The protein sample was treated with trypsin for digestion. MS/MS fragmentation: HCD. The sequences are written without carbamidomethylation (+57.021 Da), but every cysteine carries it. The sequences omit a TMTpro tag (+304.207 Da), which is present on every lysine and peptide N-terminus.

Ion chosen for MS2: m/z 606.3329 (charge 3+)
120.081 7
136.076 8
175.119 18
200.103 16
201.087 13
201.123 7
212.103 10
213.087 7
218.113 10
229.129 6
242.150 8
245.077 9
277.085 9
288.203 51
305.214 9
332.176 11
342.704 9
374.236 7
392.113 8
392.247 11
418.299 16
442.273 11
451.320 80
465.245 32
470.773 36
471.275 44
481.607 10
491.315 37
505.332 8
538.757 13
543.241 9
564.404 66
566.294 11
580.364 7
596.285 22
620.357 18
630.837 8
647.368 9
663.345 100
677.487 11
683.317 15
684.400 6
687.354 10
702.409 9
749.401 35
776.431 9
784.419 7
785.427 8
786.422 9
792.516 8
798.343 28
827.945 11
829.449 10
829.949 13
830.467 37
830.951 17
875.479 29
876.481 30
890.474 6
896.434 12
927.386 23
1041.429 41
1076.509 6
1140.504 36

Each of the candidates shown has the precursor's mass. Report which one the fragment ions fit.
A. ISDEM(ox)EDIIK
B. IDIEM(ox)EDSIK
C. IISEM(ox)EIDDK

Best fit: A
Counting the matched b and y ions gives 10 for A, 3 for B and 2 for C.

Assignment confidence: 99%
Peak identities: 305.214: whole tag, 392.113: internal DEM(ox), 418.299: b1, 451.320: y1, 505.332: b2, 564.404: y2, 620.357: b3, 677.487: y3, 749.401: b4, 792.516: y4, 896.434: b5, 1076.509: b7-CH4SO, 1140.504: b7